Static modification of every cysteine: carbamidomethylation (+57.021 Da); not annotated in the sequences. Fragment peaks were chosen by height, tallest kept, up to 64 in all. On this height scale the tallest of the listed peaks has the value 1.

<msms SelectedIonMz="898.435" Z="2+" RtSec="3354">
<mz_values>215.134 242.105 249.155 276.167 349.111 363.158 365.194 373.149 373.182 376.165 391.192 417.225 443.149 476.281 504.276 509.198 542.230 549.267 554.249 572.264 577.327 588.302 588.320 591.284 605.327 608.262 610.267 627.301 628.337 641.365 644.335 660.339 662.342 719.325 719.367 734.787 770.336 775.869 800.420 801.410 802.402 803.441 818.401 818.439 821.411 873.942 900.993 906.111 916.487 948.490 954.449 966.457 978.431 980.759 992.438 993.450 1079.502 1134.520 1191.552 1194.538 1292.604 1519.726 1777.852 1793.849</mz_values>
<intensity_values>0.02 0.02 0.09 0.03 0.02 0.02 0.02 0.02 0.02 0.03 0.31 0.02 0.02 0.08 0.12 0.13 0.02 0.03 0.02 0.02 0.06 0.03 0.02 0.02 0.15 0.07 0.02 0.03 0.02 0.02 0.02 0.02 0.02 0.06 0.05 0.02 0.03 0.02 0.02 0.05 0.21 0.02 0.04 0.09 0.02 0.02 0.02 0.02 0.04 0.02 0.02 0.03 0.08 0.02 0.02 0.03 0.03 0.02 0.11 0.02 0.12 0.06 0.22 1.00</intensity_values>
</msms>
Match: YLNITGGVCPIVDCSK [0.99]
Modifications: only the fixed ones
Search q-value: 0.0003
Measured neutral mass: 1794.855 Da
Cleavage: one end was not made by the enzyme
Identified fragments: a2 = 249.155; b3-H2O = 373.182; y3-H2O = 376.165; b3 = 391.192; a4 = 476.281; b4 = 504.276; y4 = 509.198; a5 = 577.327; b5-NH3 = 588.302; b5 = 605.327; y5 = 608.262; b6-H2O = 644.335; b6 = 662.342; b7 = 719.367; b8-H2O = 800.420; b8-NH3 = 801.410; y7 = 818.401; b8 = 818.439; y8 = 978.431; y10 = 1134.520; y11 = 1191.552; y12 = 1292.604; y14 = 1519.726

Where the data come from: Proteolysis was carried out with trypsin.